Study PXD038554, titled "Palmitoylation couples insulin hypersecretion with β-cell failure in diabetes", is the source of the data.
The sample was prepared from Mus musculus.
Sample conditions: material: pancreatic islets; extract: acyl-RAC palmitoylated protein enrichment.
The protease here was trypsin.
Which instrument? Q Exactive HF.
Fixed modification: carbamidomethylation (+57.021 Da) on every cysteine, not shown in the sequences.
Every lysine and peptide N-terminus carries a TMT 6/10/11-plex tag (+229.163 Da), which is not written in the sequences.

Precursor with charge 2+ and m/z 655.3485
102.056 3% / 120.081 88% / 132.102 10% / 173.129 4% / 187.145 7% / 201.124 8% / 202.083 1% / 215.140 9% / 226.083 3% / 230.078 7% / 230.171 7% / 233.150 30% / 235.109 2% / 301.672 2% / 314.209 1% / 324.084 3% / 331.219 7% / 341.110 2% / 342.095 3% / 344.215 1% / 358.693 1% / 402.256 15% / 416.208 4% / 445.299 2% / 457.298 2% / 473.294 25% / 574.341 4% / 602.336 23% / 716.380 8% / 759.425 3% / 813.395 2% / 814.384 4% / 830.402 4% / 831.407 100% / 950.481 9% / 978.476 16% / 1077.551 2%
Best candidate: TAAENDFVTL
Confidence in the match: secure
Modifications: only the fixed ones | Molecular formula: C55[13C]4H93N12[15N]O20 | Bonds covered: 9 of 9 | Protein: Keratin, type II cytoskeletal 2 epidermal (KRT2, P35908) | Organism: Homo sapiens | Residues whose order the peaks leave open: none
Identified fragments: 132.10 -> y1 | 233.15 -> y2 | 331.22 -> b1 | 402.26 -> b2 | 473.29 -> b3 | 602.34 -> b4 | 716.38 -> b5 | 831.41 -> b6 | 978.48 -> b7 | 1077.55 -> b8 | 215.14 -> y2-H2O | 314.21 -> y3-H2O | 813.40 -> b6-H2O | 814.38 -> b6-NH3 | 445.30 -> a3 | 574.34 -> a4 | 950.48 -> a7 | 173.13 -> int VT-CO | 201.12 -> int VT | 202.08 -> int ND-CO | 230.08 -> int ND | 102.06 -> immonium E | 120.08 -> immonium F | 230.17 -> tag ion